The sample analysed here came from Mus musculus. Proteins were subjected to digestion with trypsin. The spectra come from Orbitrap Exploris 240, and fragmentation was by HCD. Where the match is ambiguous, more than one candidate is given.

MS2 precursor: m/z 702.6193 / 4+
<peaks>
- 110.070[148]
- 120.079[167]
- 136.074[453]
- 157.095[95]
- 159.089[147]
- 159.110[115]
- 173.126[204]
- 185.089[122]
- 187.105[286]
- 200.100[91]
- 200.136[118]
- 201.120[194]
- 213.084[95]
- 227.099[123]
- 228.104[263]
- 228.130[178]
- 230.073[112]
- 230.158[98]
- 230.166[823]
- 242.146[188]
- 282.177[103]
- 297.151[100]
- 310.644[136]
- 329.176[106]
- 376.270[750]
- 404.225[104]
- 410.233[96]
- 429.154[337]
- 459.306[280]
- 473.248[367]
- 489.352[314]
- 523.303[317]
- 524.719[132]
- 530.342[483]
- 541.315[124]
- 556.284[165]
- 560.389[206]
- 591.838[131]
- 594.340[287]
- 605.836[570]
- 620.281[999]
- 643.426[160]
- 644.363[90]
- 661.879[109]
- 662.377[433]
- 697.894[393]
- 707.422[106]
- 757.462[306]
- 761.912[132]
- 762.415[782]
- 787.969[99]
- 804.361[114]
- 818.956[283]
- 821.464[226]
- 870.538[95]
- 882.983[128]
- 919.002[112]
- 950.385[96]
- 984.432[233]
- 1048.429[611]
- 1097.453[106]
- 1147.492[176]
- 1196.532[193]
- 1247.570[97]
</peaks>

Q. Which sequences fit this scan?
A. (tmt)-QDM(ox)PSEDVVSLQVSLINLAM(ox)K(tmt)
Confidence in the match: high

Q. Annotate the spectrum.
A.
* 230.166 = cleaved tag
* 329.176 = int SLQ
* 376.270 = y1+
* 429.154 = int PSED
* 459.306 = y2-CH4SO+
* 473.248 = b2+
* 523.303 = y2+
* 530.342 = y3-CH4SO+
* 556.284 = b3-CH4SO+
* 594.340 = y3+
* 620.281 = b3+
* 643.426 = y4-CH4SO+
* 707.422 = y4+
* 757.462 = y5-CH4SO+
* 804.361 = b5+
* 821.464 = y5+
* 984.432 = b7-CH4SO+
* 1048.429 = b7+
* 1147.492 = b8+

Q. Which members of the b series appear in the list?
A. b2, b3, b5, b7 and b8.

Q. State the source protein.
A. Vacuolar protein sorting-associated protein 35 (Vps35, Q9EQH3), residues 340 to 360.